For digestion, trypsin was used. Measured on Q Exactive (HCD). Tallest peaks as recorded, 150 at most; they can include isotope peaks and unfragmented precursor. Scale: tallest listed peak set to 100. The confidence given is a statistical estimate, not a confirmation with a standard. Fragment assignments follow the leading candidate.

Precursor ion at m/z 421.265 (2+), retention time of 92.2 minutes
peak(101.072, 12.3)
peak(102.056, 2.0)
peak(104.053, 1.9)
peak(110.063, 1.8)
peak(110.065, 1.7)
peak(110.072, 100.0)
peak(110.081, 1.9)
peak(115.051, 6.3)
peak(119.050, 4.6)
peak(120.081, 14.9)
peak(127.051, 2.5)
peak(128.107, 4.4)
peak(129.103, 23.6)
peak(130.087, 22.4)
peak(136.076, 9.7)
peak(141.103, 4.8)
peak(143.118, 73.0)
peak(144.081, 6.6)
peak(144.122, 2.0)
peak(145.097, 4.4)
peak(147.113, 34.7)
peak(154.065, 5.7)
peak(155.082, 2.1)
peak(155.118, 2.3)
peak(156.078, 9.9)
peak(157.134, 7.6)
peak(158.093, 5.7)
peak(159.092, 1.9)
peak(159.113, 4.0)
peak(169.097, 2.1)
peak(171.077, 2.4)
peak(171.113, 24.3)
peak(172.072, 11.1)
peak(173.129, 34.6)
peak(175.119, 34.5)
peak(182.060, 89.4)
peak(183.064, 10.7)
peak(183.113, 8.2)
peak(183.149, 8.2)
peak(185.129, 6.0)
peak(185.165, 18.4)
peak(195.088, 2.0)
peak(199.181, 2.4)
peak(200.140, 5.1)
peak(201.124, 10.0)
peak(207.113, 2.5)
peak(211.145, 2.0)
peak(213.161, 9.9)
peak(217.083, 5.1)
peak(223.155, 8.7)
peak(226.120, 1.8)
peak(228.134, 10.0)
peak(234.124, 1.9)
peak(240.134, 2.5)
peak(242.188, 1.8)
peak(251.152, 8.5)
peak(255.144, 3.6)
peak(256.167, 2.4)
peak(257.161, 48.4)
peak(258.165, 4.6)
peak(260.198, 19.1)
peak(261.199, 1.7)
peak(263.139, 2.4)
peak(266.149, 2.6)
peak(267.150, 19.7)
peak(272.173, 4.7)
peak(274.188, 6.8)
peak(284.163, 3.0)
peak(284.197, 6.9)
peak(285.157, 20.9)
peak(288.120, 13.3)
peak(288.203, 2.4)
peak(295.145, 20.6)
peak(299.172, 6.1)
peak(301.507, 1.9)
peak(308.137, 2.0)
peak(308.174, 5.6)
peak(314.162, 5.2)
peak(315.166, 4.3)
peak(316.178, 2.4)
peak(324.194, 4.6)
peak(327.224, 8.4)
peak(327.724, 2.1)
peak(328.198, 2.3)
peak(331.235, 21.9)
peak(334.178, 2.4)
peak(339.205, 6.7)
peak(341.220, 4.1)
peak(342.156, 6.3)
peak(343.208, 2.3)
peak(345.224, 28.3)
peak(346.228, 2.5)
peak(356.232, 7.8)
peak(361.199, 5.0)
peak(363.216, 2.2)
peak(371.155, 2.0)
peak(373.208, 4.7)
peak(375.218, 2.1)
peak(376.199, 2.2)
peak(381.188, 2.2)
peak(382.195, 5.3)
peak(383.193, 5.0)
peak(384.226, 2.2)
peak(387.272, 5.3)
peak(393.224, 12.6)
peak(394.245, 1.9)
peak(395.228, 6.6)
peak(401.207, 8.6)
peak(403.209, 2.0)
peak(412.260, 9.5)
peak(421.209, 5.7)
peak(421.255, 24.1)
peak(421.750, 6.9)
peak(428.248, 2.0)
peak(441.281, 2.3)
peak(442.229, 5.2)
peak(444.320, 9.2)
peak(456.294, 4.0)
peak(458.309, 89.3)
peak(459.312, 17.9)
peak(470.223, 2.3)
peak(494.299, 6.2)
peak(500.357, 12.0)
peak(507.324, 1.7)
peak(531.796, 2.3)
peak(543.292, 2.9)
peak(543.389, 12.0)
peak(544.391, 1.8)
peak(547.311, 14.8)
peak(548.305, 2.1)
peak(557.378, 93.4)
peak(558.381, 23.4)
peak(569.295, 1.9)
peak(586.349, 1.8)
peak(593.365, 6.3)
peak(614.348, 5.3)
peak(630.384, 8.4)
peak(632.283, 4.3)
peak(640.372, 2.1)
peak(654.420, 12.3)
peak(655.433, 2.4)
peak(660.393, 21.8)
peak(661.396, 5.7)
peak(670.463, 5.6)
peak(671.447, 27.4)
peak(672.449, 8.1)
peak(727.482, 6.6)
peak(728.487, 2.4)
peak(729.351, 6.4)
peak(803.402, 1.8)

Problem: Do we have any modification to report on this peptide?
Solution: No, none.

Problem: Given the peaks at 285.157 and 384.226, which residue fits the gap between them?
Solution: The difference is 99.069, which corresponds to valine (V), residue mass 99.068.

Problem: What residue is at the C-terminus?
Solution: Residue: arginine (R).

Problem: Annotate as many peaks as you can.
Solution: y1 (175.119), y2 (274.188), y3 (345.224), y4 (458.309), y5 (557.378), y6 (670.463), y7 (727.482), b2 (115.051), b3 (172.072), b4 (285.157), b5 (384.226), y1-NH3 (158.093), y2-NH3 (257.161), y3-NH3 (328.198), y4-NH3 (441.281), y6-NH3++ (327.224), a5 (356.232), p-H2O++ (412.260), internal GGL (228.134), internal VLA (284.197), y2-NH3 M+1 (258.165), y6-NH3++ M+1 (327.724), y3 M+1 (346.228), y4 M+1 (459.312), y5 M+1 (558.381), y7 M+1 (728.487)

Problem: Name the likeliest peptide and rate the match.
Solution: GGGLVLAVR (almost certain)